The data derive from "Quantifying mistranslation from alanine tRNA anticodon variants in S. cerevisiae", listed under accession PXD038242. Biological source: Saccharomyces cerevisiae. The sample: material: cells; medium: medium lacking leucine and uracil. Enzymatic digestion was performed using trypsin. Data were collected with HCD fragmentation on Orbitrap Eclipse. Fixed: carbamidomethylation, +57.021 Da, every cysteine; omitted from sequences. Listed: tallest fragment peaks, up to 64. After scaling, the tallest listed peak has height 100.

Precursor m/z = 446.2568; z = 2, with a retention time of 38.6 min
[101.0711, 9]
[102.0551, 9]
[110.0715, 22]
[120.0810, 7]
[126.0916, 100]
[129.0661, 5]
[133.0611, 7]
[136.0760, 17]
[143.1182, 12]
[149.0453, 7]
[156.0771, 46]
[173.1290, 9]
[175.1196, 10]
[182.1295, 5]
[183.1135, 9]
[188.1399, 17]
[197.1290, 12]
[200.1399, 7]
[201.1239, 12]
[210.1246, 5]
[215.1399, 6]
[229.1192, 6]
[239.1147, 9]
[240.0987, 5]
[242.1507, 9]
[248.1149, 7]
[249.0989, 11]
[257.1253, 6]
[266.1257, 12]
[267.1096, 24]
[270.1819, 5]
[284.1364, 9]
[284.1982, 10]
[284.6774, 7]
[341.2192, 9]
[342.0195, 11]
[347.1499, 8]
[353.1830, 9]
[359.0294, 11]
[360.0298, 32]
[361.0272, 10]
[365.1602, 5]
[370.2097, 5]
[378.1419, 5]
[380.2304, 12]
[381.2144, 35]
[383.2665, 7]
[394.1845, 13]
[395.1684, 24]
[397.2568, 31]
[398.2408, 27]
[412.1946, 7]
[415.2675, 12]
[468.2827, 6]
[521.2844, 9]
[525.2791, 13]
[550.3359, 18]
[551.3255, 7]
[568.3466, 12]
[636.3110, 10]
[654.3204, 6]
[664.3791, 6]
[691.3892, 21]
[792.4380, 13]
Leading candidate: VTGLQAFR
Posterior probability: 0.90
Monoisotopic mass: 890.4974 Da | Mass error: +1.8 ppm | Share of listed intensity explained: 12% | Bonds covered: 4 of 7 | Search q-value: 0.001 | Protein's organism: Saccharomyces cerevisiae | Neutral mass: 890.499 Da
Fragment assignments: 101.0711 (imm. Q), 120.0810 (imm. F), 173.1290 (a2), 175.1196 (y1), 183.1135 (b2-H2O), 201.1239 (b2), 521.2844 (y4), 691.3892 (y6), 792.4380 (y7)